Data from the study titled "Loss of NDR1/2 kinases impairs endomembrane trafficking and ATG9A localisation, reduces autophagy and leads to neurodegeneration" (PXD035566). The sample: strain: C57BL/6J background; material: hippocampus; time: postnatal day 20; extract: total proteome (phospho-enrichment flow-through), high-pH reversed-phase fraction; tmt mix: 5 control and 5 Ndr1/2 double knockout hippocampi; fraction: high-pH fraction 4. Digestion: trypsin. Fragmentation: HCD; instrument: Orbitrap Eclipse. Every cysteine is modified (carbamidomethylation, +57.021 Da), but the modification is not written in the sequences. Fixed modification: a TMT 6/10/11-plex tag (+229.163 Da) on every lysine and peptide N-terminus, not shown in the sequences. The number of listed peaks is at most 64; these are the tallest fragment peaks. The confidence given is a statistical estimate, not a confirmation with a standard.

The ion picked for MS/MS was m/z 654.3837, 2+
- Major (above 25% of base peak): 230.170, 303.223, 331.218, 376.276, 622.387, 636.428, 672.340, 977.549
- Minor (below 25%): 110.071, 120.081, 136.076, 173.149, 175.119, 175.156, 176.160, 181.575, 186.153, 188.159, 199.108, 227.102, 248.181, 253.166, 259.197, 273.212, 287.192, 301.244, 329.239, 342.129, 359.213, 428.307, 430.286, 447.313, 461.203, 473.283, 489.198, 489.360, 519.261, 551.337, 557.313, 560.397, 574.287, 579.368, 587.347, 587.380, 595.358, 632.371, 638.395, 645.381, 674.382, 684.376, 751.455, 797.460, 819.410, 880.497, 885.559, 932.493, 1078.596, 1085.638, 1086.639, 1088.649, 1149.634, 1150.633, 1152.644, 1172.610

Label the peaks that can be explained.
120.081 imm F, 230.170 whole tag, 303.223 a1, 331.218 b1, 342.129 internal PED, 376.276 y1, 489.198 internal PEDF, 489.360 y2, 557.313 b3, 636.428 y3, 645.381 prec-H2O^2, 672.340 b4, 751.455 y4, 819.410 b5, 880.497 y5, 932.493 b6, 977.549 y6

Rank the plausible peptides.
TPEDFLK, probability 99%

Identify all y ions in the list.
y1, y2, y3, y4, y5 and y6.

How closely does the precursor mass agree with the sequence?
From the calculated m/z, 654.3842, an error of -0.8 ppm follows.